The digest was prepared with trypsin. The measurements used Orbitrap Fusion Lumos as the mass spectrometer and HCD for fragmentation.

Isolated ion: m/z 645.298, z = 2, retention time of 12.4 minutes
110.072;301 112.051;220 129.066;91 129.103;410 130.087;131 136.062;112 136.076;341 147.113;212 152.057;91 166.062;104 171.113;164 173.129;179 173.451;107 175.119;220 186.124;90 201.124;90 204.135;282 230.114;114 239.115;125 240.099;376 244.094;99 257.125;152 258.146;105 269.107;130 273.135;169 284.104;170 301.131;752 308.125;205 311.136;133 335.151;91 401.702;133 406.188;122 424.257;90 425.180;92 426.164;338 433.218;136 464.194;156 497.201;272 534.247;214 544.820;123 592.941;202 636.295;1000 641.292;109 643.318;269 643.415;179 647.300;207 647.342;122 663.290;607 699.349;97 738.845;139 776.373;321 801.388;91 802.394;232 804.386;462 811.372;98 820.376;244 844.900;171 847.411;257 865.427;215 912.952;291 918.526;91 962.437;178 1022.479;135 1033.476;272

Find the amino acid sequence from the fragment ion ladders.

The 2+ precursor ion, m/z 645.298, has neutral mass 1288.581 Da.

From the C-terminus, the y series, with water plus one proton (19.018) as its origin:
y1 175.119: +156.101 = R
y2 335.151: +160.032 = C(+57.02)
y3 406.188: +71.037 = A
y4 534.247: +128.059 = Q
y5 663.290: +129.043 = E
y6 776.373: +113.083 = L/I
y7 847.411: +71.038 = A
y8 962.437: +115.026 = D
y9 1033.476: +71.039 = A
Interval from the last y ion to the full peptide (MH+): 256.11 = possibly Q + Q

Reading, N- to C-terminus: <256.11>ADALEQAC(cam)R (unresolved stretches are given as masses). Read L as L or I.

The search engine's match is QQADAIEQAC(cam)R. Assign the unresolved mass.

256.11: QQ, 256.117 by calculation
Its calculated mass is 1288.583 Da, and the precursor gives 1288.581.

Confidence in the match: firm
What each peak is: 636.295 [precursor-H2O++], 663.290 [y5+], 240.099 [b2-NH3+], 426.164 [b4-NH3+], 776.373 [y6+], 1033.476 [y9+], 497.201 [b5-NH3+], 847.411 [y7+], 175.119 [y1+], 534.247 [y4+], 962.437 [y8+], 257.125 [b2+], 311.136 [b3-NH3+], 239.115 [b2-H2O+], 406.188 [y3+], 425.180 [b4-H2O+], 335.151 [y2+]